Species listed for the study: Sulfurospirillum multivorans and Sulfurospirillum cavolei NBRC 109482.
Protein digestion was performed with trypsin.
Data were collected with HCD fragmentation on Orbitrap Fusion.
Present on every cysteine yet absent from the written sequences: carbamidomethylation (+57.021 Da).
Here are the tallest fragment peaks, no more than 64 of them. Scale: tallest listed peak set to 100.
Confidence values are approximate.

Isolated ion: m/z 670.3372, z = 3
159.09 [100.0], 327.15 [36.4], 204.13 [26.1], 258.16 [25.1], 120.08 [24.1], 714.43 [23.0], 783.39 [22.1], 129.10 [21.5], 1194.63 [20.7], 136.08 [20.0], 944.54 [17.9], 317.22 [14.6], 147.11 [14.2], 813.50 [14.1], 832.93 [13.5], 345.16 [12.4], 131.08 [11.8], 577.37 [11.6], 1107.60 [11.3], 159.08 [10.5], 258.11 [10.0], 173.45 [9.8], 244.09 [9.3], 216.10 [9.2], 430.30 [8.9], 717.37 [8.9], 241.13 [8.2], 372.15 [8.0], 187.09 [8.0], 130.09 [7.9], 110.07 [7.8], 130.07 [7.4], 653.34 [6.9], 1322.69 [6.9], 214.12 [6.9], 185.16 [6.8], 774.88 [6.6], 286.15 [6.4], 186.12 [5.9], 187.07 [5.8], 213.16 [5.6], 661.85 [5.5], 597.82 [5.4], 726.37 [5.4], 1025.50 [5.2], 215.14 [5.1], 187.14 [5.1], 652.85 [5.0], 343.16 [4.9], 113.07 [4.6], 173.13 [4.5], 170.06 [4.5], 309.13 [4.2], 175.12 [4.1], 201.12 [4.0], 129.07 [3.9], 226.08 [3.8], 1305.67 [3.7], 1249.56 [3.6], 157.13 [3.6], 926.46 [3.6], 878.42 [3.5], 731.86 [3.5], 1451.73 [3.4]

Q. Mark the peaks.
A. 147.11 -> y_1; 204.13 -> y_2; 317.22 -> y_3; 430.30 -> y_4; 577.37 -> y_5; 714.43 -> y_6; 813.50 -> y_7; 944.54 -> y_8; 1107.60 -> y_9; 1194.63 -> y_10; 597.82 -> y_10^2+; 1322.69 -> y_11; 661.85 -> y_11^2+; 1451.73 -> y_12; 726.37 -> y_12^2+; 783.39 -> y_13^2+; 832.93 -> y_14^2+; 159.08 -> b_2; 345.16 -> b_3; 129.10 -> y_1-18; 130.09 -> y_1-17; 186.12 -> y_2-18; 1305.67 -> y_11-17; 652.85 -> y_11-18^2+; 653.34 -> y_11-17^2+; 717.37 -> y_12-18^2+; 774.88 -> y_13-17^2+; 327.15 -> b_3-18; 131.08 -> a_2; 214.12 -> int(VN); 216.10 -> int(QS); 226.08 -> int(NE-18); 244.09 -> int(NE); 258.11 -> int(EQ); 258.16 -> int(WV-28); 286.15 -> int(WV); 343.16 -> int(VNE); 372.15 -> int(NEQ); 110.07 -> H immonium; 120.08 -> F immonium; 136.08 -> Y immonium; 159.09 -> W immonium

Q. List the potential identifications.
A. GTWVNEQSYMVHFLLGK
How sure: 99%